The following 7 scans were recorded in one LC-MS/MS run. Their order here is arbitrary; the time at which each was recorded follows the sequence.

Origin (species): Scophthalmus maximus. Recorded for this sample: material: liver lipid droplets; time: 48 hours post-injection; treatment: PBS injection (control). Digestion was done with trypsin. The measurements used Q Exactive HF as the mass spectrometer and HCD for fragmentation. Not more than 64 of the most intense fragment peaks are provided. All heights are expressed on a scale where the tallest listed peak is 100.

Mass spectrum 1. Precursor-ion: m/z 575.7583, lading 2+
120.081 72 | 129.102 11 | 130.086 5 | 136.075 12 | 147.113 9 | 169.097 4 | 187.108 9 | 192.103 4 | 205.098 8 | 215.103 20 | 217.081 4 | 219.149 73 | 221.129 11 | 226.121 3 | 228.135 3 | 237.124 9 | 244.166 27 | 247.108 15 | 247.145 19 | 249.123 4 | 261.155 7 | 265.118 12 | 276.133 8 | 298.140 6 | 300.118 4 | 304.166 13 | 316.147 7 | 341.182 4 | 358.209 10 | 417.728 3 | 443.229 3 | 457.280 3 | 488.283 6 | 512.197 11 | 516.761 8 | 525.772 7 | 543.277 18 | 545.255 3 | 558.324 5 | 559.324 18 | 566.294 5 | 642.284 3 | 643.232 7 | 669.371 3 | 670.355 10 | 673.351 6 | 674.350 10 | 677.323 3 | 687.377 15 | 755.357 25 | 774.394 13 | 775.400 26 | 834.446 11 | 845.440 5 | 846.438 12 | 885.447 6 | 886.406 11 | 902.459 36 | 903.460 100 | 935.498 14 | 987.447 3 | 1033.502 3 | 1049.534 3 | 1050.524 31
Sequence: YTMPDPSDPK (secure)
Matched peaks:
m/z 129.102: y(1)-H2O
m/z 130.086: y(1)-NH3
m/z 136.075: immonium Y
m/z 147.113: y(1)
m/z 237.124: a(2)
m/z 244.166: y(2)
m/z 247.108: b(2)-H2O
m/z 265.118: b(2)
m/z 341.182: y(3)-H2O
m/z 543.277: y(5)
m/z 755.357: y(7)
m/z 886.406: y(8)
m/z 987.447: y(9)
tR = 16.6 min

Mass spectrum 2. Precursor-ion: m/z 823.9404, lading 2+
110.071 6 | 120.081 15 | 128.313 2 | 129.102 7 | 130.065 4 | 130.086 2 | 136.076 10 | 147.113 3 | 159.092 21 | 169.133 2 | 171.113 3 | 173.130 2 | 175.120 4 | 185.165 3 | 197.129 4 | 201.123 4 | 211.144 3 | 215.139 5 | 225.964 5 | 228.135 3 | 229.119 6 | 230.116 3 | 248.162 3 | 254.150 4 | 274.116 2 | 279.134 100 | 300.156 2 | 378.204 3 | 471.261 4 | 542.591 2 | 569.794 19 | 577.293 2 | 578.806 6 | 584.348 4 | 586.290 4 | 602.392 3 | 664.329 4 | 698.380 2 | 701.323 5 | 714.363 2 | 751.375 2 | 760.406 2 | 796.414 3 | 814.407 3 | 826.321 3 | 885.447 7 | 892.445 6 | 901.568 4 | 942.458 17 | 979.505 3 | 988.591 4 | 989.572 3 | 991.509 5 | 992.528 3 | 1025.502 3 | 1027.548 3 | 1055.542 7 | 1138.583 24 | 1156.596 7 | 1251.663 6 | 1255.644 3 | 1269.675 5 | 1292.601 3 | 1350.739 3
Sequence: LPM[Oxidation]LLDDAGLTLVPY (secure)
Matched peaks:
m/z 136.076: immonium Y
m/z 169.133: int VP-CO
m/z 171.113: int GL
m/z 197.129: int VP
m/z 201.123: int LD-CO
m/z 211.144: b(2)
m/z 215.139: int LT
m/z 229.119: int LD
m/z 279.134: y(2)
m/z 378.204: y(3)
m/z 471.261: b(4)
m/z 584.348: b(5)
m/z 586.290: int PM[Oxidation]LLD
m/z 701.323: int PM[Oxidation]LLDD
m/z 814.407: b(7)
m/z 885.447: b(8)
m/z 942.458: b(9)
m/z 1027.548: a(10)
m/z 1055.542: b(10)
m/z 1138.583: b(11)-H2O
m/z 1156.596: b(11)
m/z 1251.663: b(12)-H2O
m/z 1269.675: b(12)
m/z 1350.739: b(13)-H2O
tR = 84.8 min

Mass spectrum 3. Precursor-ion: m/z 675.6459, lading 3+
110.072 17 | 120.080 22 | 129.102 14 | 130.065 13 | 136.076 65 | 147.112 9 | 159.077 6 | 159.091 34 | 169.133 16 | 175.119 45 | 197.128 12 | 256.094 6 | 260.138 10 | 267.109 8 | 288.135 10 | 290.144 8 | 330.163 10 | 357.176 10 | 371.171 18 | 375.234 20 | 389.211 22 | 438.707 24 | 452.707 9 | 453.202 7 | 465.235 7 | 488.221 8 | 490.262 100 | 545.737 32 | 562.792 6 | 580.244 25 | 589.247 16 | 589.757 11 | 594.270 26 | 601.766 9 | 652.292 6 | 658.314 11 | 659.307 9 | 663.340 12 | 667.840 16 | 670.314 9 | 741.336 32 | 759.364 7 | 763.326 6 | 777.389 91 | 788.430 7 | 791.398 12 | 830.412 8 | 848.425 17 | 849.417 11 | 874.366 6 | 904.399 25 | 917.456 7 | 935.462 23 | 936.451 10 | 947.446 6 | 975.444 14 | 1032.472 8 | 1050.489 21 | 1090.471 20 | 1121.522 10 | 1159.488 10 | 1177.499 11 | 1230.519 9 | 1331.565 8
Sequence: PVMHEFYADSATWTVDR (secure)
Matched peaks:
m/z 110.072: immonium H
m/z 120.080: immonium F
m/z 136.076: immonium Y
m/z 159.077: int SA
m/z 159.091: immonium W
m/z 169.133: a(2)
m/z 175.119: y(1)
m/z 197.128: b(2)
m/z 260.138: int TW-CO
m/z 267.109: int HE
m/z 288.135: int TW
m/z 290.144: y(2)
m/z 330.163: y(5)-NH3^2
m/z 371.171: b(6)^2
m/z 389.211: y(3)
m/z 452.707: b(7)^2
m/z 465.235: b(4)
m/z 488.221: b(8)^2
m/z 490.262: y(4)
m/z 545.737: b(9)^2
m/z 580.244: b(10)-H2O^2
m/z 589.247: b(10)^2
m/z 594.270: b(5)
m/z 659.307: y(5)-NH3
m/z 741.336: b(6)
m/z 759.364: y(6)-H2O
m/z 777.389: y(6)
m/z 830.412: y(7)-H2O
m/z 848.425: y(7)
m/z 904.399: b(7)
m/z 917.456: y(8)-H2O
m/z 935.462: y(8)
m/z 947.446: a(8)
m/z 975.444: b(8)
m/z 1032.472: y(9)-H2O
m/z 1050.489: y(9)
m/z 1090.471: b(9)
m/z 1121.522: y(10)
m/z 1159.488: b(10)-H2O
m/z 1177.499: b(10)
m/z 1230.519: b(11)-H2O
m/z 1331.565: b(12)-H2O
tR = 41.4 min

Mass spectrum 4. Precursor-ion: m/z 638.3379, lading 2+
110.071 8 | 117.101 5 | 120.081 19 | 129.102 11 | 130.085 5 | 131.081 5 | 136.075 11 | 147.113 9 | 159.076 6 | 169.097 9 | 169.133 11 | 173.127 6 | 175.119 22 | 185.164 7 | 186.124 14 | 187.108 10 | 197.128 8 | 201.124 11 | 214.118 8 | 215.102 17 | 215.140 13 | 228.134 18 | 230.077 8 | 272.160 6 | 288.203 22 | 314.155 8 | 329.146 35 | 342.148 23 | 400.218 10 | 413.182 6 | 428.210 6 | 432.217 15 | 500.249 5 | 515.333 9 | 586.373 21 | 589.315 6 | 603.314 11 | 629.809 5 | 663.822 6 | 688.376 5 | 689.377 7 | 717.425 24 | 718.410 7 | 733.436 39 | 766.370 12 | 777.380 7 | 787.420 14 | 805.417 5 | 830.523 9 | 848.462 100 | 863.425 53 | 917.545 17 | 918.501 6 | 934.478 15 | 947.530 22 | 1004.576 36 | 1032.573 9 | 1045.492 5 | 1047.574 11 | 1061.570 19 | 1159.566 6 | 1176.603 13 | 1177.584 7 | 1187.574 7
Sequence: VN[Deamidated]NVDFANIIR (secure)
Matched peaks:
m/z 120.081: immonium F
m/z 175.119: y(1)
m/z 186.124: int NV-CO
m/z 187.108: a(2)
m/z 214.118: int NV
m/z 215.102: b(2)
m/z 228.134: int NI
m/z 230.077: int N[Deamidated]N
m/z 288.203: y(2)
m/z 329.146: b(3)
m/z 400.218: a(4)
m/z 428.210: b(4)
m/z 515.333: y(4)
m/z 586.373: y(5)
m/z 733.436: y(6)
m/z 848.462: y(7)
m/z 947.530: y(8)
m/z 1061.570: y(9)
m/z 1159.566: y(10)-NH3
m/z 1176.603: y(10)
tR = 50.6 min

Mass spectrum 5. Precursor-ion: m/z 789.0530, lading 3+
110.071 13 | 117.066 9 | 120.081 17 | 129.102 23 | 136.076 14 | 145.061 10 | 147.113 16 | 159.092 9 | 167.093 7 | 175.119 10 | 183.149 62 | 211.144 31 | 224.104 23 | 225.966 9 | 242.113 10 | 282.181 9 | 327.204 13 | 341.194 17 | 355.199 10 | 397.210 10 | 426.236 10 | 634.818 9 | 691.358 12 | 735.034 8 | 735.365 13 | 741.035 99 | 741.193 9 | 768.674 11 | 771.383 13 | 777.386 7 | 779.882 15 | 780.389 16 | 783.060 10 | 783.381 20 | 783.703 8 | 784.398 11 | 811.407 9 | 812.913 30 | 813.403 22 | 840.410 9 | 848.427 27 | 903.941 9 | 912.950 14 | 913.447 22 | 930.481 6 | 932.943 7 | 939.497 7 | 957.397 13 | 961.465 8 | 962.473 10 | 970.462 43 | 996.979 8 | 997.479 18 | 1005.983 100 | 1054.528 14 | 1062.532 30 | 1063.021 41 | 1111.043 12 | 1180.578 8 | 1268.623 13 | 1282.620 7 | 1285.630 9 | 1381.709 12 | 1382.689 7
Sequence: GSPLADEAGWLDVDKDNLQH[Carbamidomethyl]K (probable)
Matched peaks:
m/z 110.071: immonium H
m/z 117.066: a(2)
m/z 129.102: y(1)-H2O
m/z 145.061: b(2)
m/z 147.113: y(1)
m/z 159.092: immonium W
m/z 183.149: int PL-CO
m/z 211.144: int PL
m/z 224.104: b(3)-H2O
m/z 242.113: b(3)
m/z 282.181: int PLA
m/z 327.204: a(4)
m/z 341.194: y(2)
m/z 355.199: b(4)
m/z 397.210: int PLAD
m/z 426.236: b(5)
m/z 634.818: y(10)^2
m/z 691.358: y(11)^2
m/z 741.035: y(19)^3
m/z 783.381: precursor-NH3^3
m/z 784.398: y(12)^2
m/z 811.407: y(6)
m/z 812.913: y(13)^2
m/z 848.427: y(14)^2
m/z 903.941: y(15)-H2O^2
m/z 912.950: y(15)^2
m/z 913.447: y(15)^2 isotope
m/z 939.497: y(7)
m/z 961.465: y(16)-H2O^2
m/z 970.462: y(16)^2
m/z 996.979: y(17)-H2O^2
m/z 997.479: y(17)-H2O^2 isotope
m/z 1005.983: y(17)^2
m/z 1054.528: y(8)
m/z 1062.532: y(18)^2
m/z 1111.043: y(19)^2
m/z 1268.623: y(10)
m/z 1381.709: y(11)
tR = 43.5 min

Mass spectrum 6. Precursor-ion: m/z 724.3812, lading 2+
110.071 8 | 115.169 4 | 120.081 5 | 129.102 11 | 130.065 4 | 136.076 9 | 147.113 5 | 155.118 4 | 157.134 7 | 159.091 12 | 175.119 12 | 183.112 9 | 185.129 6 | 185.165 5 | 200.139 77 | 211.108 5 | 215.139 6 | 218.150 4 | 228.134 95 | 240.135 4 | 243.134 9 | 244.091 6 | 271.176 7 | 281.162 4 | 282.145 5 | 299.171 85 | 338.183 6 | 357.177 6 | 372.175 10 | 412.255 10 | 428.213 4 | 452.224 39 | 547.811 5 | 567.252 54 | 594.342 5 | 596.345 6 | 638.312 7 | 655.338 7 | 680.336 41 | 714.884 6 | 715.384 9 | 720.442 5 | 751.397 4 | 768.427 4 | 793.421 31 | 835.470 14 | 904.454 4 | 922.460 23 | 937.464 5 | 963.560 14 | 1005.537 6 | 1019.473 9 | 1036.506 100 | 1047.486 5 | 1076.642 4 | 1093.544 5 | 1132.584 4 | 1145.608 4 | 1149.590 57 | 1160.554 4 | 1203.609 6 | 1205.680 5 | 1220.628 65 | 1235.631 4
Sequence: NLAINELIN[Deamidated]NYR (secure)
Matched peaks:
m/z 136.076: immonium Y
m/z 157.134: int LA-CO
m/z 175.119: y(1)
m/z 185.129: int LA
m/z 200.139: a(2)
m/z 211.108: b(2)-NH3
m/z 215.139: int EL-CO
m/z 228.134: b(2)
m/z 243.134: int EL
m/z 244.091: int NE
m/z 271.176: a(3)
m/z 281.162: b(3)-H2O
m/z 282.145: b(3)-NH3
m/z 299.171: b(3)
m/z 338.183: y(2)
m/z 357.177: int INE
m/z 412.255: b(4)
m/z 428.213: int AINE
m/z 452.224: y(3)
m/z 567.252: y(4)
m/z 638.312: b(6)-NH3
m/z 655.338: b(6)
m/z 680.336: y(5)
m/z 751.397: b(7)-NH3
m/z 768.427: b(7)
m/z 793.421: y(6)
m/z 904.454: y(7)-H2O
m/z 922.460: y(7)
m/z 1019.473: y(8)-NH3
m/z 1036.506: y(8)
m/z 1093.544: b(10)-NH3
m/z 1149.590: y(9)
m/z 1203.609: y(10)-NH3
m/z 1220.628: y(10)
tR = 50.7 min

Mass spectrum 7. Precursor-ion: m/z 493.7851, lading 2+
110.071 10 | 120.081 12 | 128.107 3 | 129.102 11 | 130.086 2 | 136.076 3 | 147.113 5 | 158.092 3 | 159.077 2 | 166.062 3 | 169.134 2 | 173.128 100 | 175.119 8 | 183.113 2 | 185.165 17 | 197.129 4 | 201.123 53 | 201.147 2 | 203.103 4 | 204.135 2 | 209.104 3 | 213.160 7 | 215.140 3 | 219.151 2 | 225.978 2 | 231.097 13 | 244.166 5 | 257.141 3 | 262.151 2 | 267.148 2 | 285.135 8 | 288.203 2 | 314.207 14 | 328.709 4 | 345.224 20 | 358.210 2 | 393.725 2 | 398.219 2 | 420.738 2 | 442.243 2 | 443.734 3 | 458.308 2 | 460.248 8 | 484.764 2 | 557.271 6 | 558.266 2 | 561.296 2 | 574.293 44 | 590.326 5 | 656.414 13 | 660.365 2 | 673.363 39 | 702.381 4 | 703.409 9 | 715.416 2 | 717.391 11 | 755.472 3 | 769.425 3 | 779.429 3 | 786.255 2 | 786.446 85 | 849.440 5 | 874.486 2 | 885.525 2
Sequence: TVLVNN[Deamidated]GLR (secure)
Matched peaks:
m/z 158.092: y(1)-NH3
m/z 173.128: a(2)
m/z 175.119: y(1)
m/z 183.113: b(2)-H2O
m/z 185.165: int VL-CO
m/z 201.123: b(2)
m/z 213.160: int VL
m/z 288.203: y(2)
m/z 314.207: b(3)
m/z 345.224: y(3)
m/z 393.725: y(7)^2
m/z 442.243: y(4)-H2O
m/z 460.248: y(4)
m/z 557.271: y(5)-NH3
m/z 574.293: y(5)
m/z 673.363: y(6)
m/z 769.425: y(7)-NH3
m/z 786.446: y(7)
tR = 22.7 min